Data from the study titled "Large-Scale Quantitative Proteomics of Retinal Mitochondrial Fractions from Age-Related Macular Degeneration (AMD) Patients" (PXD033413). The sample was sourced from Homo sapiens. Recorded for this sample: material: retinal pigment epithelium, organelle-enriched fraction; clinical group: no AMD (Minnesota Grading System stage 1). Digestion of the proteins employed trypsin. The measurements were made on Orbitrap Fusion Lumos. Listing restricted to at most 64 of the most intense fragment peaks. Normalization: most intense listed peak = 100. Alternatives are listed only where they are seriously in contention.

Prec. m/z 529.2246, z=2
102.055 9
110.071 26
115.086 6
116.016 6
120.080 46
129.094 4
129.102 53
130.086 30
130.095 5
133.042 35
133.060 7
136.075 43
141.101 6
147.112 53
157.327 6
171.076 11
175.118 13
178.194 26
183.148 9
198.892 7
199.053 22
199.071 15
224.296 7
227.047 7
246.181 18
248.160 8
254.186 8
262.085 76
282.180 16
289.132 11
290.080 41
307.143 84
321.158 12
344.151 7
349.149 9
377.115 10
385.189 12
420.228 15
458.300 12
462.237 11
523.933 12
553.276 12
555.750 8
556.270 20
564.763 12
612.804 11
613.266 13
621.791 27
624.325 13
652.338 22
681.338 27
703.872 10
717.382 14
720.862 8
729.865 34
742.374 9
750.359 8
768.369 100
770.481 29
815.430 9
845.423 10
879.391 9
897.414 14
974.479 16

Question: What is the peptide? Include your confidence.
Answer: C(+57.02)ESGGFIC(+57.02)K (prob. 99%)

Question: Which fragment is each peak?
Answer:
102.055 Imm-E
120.080 Imm-F
129.102 y(1)-18
130.086 y(1)-17
133.042 a(1)
147.112 y(1)
262.085 a(2)
289.132 y(2)-18
290.080 b(2)
307.143 y(2)
349.149 internal-SGGF
377.115 b(3)
420.228 y(3)
681.338 y(6)
750.359 y(7)-18
768.369 y(7)
897.414 y(8)

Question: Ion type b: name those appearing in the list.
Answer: b2 and b3.

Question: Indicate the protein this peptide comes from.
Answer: Inositol 1,4,5-trisphosphate-gated calcium channel ITPR1 (ITPR1, Q14643), residues 1656 to 1664.

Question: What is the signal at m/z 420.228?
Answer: m/z 420.228 is due to y(3), that is, the last 3 residues (ICK), charge 1+.